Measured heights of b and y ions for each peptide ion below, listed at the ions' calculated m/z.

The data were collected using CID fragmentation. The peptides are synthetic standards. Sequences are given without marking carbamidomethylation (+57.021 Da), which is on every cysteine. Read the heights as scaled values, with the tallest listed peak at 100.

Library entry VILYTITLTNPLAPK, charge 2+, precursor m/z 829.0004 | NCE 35
244.1656 30 y2
315.2027 23 y3
326.2438 3 b3
427.2607 1 y8^2
428.2867 1 y4
489.3072 3 b4
525.3395 33 y5
584.8505 1 y11^2
590.3548 6 b5
639.3824 74 y6
666.3821 1 y12^2
703.4389 16 b6
722.9241 4 y13^2
740.4301 100 y7
779.4662 1 y14^2
804.4866 9 b7
853.5142 24 y8
917.5706 19 b8
954.5618 52 y9
1018.6183 20 b9
1067.6459 13 y10
1132.6613 14 b10
1168.6936 12 y11
1229.7140 1 b11
1331.7570 5 y12
1342.7981 28 b12
1413.8352 83 b13
1444.8409 2 y13
1510.8879 1 b14
1557.9250 1 y14

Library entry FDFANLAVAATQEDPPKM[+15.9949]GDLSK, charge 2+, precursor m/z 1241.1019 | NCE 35
410.1711 1 b3
462.2558 1 y4
481.2082 1 b4
519.2773 2 y5
595.2511 1 b5
666.3127 3 y6
708.3351 2 b6
731.3481 2 y13^2
779.3723 4 b7
794.4077 2 y7
802.3853 1 y15^2
878.4407 7 b8
891.4604 3 y8
908.4492 2 b17^2
943.9800 1 y18^2
949.4778 8 b9
988.5132 100 y9
1001.0015 2 y19^2
1010.4777 5 b19^2
1020.5149 8 b10
1036.5200 2 y20^2
1067.9911 1 b20^2
1103.5402 6 y10
1121.5626 5 b11
1167.5677 3 y22^2
1232.5828 3 y11
1249.6212 2 b12
1360.6414 2 y12
1378.6637 2 b13
1461.6890 4 y13
1493.6907 25 b14
1532.7261 4 y14
1603.7632 4 y15
1687.7963 1 b16
1702.8317 2 y16
1773.8688 1 y17
1815.8912 1 b17
1962.9266 1 b18

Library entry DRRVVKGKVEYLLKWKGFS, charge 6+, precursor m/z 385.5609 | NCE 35
136.5713 2 b2^2
143.4170 1 b3^3
176.4398 1 b4^3
209.4626 1 b5^3
214.6219 2 b3^2
219.6210 1 y4^2
251.4745 1 y6^3
252.1609 2 b6^3
253.1183 2 y2
271.1681 4 b7^3
272.1353 6 b2
289.1692 1 y7^3
310.1397 3 y3
312.6606 5 y5^2
313.6903 2 b5^2
326.8639 100 y8^3
376.7081 11 y6^2
377.7378 3 b6^2
381.2183 1 y9^3
406.2485 10 b7^2
424.2325 10 y10^3
428.2365 5 b3
457.2553 4 y11^3
470.2960 5 b8^2
481.9525 66 b12^3
489.7922 21 y8^2
519.6472 26 b13^3
527.3049 2 b4
561.6591 2 y14^3
562.3455 3 b14^3
571.3239 9 y9^2
584.3515 4 b10^2
594.6819 1 y15^3
624.3140 15 y5
624.3720 15 b15^3
626.3733 2 b5
627.7047 1 y16^3
635.8452 1 y10^2
665.8831 3 b11^2
685.3793 1 y11^2
686.0775 1 b17^3
722.4252 2 b12^2
731.7722 1 y18^3
735.1003 1 b18^3
749.4268 1 y12^2
752.4090 2 y6
754.4683 1 b6
777.9376 1 y13^2
778.9672 1 b13^2
865.4930 1 y7
978.5771 1 y8
1019.1040 1 y17^2
1038.6531 1 b9

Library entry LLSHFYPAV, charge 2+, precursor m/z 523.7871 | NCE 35
189.1234 2 y2
226.1368 1 b4^2
227.1754 2 b2
286.1761 68 y3
314.2074 1 b3
367.1870 1 y6^2
429.7291 36 b7^2
449.2395 5 y4
451.2664 38 b4
465.2476 90 b8^2
467.2451 1 y8^2
596.3079 1 y5
598.3348 4 b5
733.3668 1 y6
761.3981 100 b6
820.3988 10 y7
858.4509 2 b7
929.4880 54 b8
933.4828 1 y8

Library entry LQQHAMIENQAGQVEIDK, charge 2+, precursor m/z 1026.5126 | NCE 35
370.2085 3 b3
375.2238 14 y3
494.2589 1 y9^2
504.2664 28 y4
507.2674 13 b4
533.2609 2 b9^2
551.2804 2 y10^2
578.3045 39 b5
597.2902 1 b10^2
603.3348 22 y5
615.8017 1 y11^2
632.8088 1 b11^2
661.3195 3 b12^2
672.3437 1 y12^2
709.3450 53 b6
725.3488 6 b13^2
731.3934 6 y6
737.8640 1 y13^2
773.3825 3 y14^2
774.8830 15 b14^2
788.4149 55 y7
822.4291 77 b7
839.4043 17 b15^2
841.9120 31 y15^2
859.4520 43 y8
895.9464 14 b16^2
905.9412 23 y16^2
951.4717 56 b8
953.4598 27 b17^2
987.5106 14 y9
1065.5146 22 b9
1101.5535 64 y10
1193.5731 36 b10
1230.5961 100 y11
1264.6102 49 b11
1321.6317 15 b12
1343.6802 68 y12
1449.6903 33 b13
1474.7206 86 y13
1545.7577 66 y14
1548.7588 44 b14
1677.8013 26 b15
1682.8167 24 y15
1790.8854 16 b16
1810.8752 4 y16
1905.9124 6 b17

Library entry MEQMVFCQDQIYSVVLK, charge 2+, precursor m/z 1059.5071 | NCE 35
359.2653 13 y3
389.1489 10 b3
458.3337 3 y4
475.2895 1 y8^2
520.1894 8 b4
545.3657 15 y5
619.2578 20 b5
676.8476 1 y11^2
708.4291 23 y6
750.3818 2 y12^2
766.3262 14 b6
799.9160 2 y13^2
821.5131 10 y7
865.4362 2 y14^2
926.3569 10 b7
929.4655 19 y15^2
949.5717 11 y8
993.9868 2 y16^2
1064.5986 3 y9
1169.4424 5 b9
1192.6572 22 y10
1297.5010 5 b10
1352.6879 64 y11
1410.5851 16 b11
1499.7562 100 y12
1573.6484 10 b12
1598.8247 18 y13
1660.6804 2 b13
1729.8652 8 y14
1759.7488 8 b14
1857.9237 1 y15
1858.8173 7 b15
1971.9012 1 b16

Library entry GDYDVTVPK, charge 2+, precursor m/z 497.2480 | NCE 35
147.1128 3 y1
173.0557 8 b2
244.1656 100 y2
272.1787 1 y5^2
336.1190 9 b3
343.2340 27 y3
411.2238 75 y7^2
444.2816 42 y4
451.1460 11 b4
468.7373 4 y8^2
543.3501 25 y5
550.2144 25 b5
651.2620 19 b6
658.3770 40 y6
750.3304 71 b7
821.4404 42 y7
847.3832 14 b8

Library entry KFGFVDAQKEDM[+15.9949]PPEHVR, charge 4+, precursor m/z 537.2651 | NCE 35
167.0997 1 b3^2
175.1190 5 y1
180.7678 1 y4^3
206.1268 4 y3^2
213.1187 1 y5^3
245.4697 1 y6^3
270.6481 1 y4^2
274.1874 4 y2
276.1707 5 b2
290.1681 1 b5^2
294.4814 1 y7^3
319.1745 7 y5^2
332.8238 1 y8^3
333.1921 1 b3
341.1870 1 b9^3
347.6816 1 b6^2
367.7008 56 y6^2
383.2001 2 b7^2
384.2012 1 b10^3
411.2463 12 y3
418.5363 9 y10^3
422.5435 2 b11^3
441.2185 43 y7^2
447.2294 3 b8^2
461.2225 4 y11^3
471.5554 3 b12^3
480.2605 7 b4
484.9015 94 y12^3
498.7320 7 y8^2
503.9062 5 b13^3
511.2769 5 b9^2
523.2438 22 y13^3
540.2889 1 y4
556.2667 17 y14^3
563.2533 22 y9^2
575.7982 3 b10^2
579.2714 7 b15^3
579.3289 7 b5
605.2894 31 y15^3
624.2966 79 y16^3
624.9577 62 b16^3
627.3008 47 y10^2
633.3117 32 b11^2
637.3416 34 y5
657.9805 8 b17^3
673.3194 100 y17^3
691.3301 7 y11^2
694.3559 49 b6
706.8294 20 b12^2
726.8486 26 y12^2
734.3944 44 y6
755.3558 9 b13^2
765.3930 8 b7
784.3621 74 y13^2
803.8821 1 b14^2
833.8963 50 y14^2
868.4034 3 b15^2
881.4298 6 y7
893.4516 9 b8
907.4305 13 y15^2
935.9412 13 y16^2
936.9329 6 b16^2
986.4671 1 b17^2
996.4567 2 y8
1009.4755 1 y17^2
1021.5466 1 b9
1125.4994 1 y9
1150.5891 1 b10
1253.5942 1 y10
1265.6161 1 b11
1381.6528 1 y11
1412.6515 1 b12

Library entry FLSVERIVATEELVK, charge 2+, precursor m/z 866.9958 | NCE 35
246.1812 3 y2
261.1598 3 b2
348.1918 2 b3
359.2653 12 y3
395.2213 1 y7^2
423.2476 1 b7^2
447.2602 1 b4
472.7818 7 b8^2
488.3079 22 y4
501.2975 2 y9^2
508.3004 5 b9^2
558.8242 6 b10^2
576.3028 2 b5
579.3481 9 y10^2
617.3505 10 y5
623.3455 8 b11^2
687.8668 33 b12^2
693.4036 5 y12^2
718.3981 21 y6
732.4039 17 b6
736.9196 19 y13^2
744.4089 7 b13^2
789.4352 35 y7
793.4616 10 y14^2
845.4880 35 b7
888.5037 11 y8
944.5564 100 b8
1001.5878 12 y9
1015.5935 59 b9
1116.6411 30 b10
1157.6888 12 y10
1245.6837 52 b11
1286.7314 5 y11
1374.7263 77 b12
1385.7998 1 y12
1472.8319 5 y13
1487.8104 69 b13
1585.9159 2 y14
1586.8788 68 b14

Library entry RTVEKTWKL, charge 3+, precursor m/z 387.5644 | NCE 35
132.1019 15 y1
243.6372 3 b4^2
258.1561 3 b2
260.1969 8 y2
274.1656 17 y4^2
307.6847 3 b5^2
338.2130 13 y5^2
357.2245 18 b3
358.2085 9 b6^2
402.7343 1 y6^2
446.2762 11 y3
451.2481 7 b7^2
486.2671 48 b4
502.7924 2 y8^2
515.2957 100 b8^2
547.3239 24 y4
614.3621 24 b5
675.4188 3 y5
715.4097 1 b6
804.4614 1 y6
901.4890 3 b7
903.5298 1 y7

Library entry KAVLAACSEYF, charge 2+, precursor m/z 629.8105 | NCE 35
200.1394 1 b2
242.1681 1 b5^2
299.2078 12 b3
329.1496 47 y2
401.2180 1 b8^2
412.2918 26 b4
458.1922 3 y3
465.7393 8 b9^2
483.3289 49 b5
545.2242 14 y4
547.2710 77 b10^2
554.3661 48 b6
705.2549 36 y5
714.3967 30 b7
776.2920 37 y6
801.4287 7 b8
847.3291 22 y7
930.4713 100 b9
960.4131 25 y8
1059.4816 4 y9
1093.5347 83 b10
1130.5187 1 y10

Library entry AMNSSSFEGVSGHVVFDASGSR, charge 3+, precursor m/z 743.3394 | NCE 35
239.1244 1 y5^2
262.1510 1 y2
296.6379 1 y6^2
317.1278 7 b3
319.1725 3 y3
370.1721 1 y7^2
404.1598 6 b4
406.2045 3 y4
469.2405 5 y9^2
477.2416 23 y5
491.1919 3 b5
537.7700 3 y10^2
566.2807 12 y11^2
578.2239 4 b6
592.2686 8 y6
609.7968 23 y12^2
646.2722 5 b13^2
659.3309 5 y13^2
687.8417 41 y14^2
695.8065 7 b14^2
725.2923 49 b7
739.3369 1 y7
752.3630 14 y15^2
838.4053 17 y8
854.3349 5 b8
876.3883 5 b17^2
911.3564 3 b9
911.9069 3 b18^2
912.9292 100 y18^2
937.4738 7 y9
955.4229 3 b19^2
956.4452 92 y19^2
983.9336 1 b20^2
1010.4247 9 b10
1027.4496 2 b21^2
1074.5327 1 y10
1078.9869 1 y21^2
1097.4568 3 b11
1131.5542 1 y11
1154.4783 1 b12
1218.5862 3 y12
1291.5372 1 b13
1317.6545 1 y13
1374.6760 1 y14
1390.6056 1 b14

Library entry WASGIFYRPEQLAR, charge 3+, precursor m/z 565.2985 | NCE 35
175.1190 1 y1
180.1237 1 y3^2
244.1530 1 y4^2
246.1561 1 y2
258.1237 18 b2
308.6743 1 y5^2
345.1557 5 b3
357.2007 1 y6^2
359.2401 1 y3
402.1772 1 b4
487.2987 3 y4
491.2507 1 b8^2
515.2612 7 b5
516.7829 12 y8^2
539.7771 1 b9^2
590.3171 35 y9^2
604.2984 1 b10^2
616.3413 1 y5
646.8591 11 y10^2
662.3297 2 b6
668.3276 1 b11^2
675.3699 18 y11^2
713.3940 3 y6
718.8859 100 y12^2
754.4044 37 y13^2
760.3882 1 b13^2
825.3930 1 b7
869.4952 1 y7
981.4941 1 b8
1032.5585 1 y8
1078.5469 1 b9
1179.6270 1 y9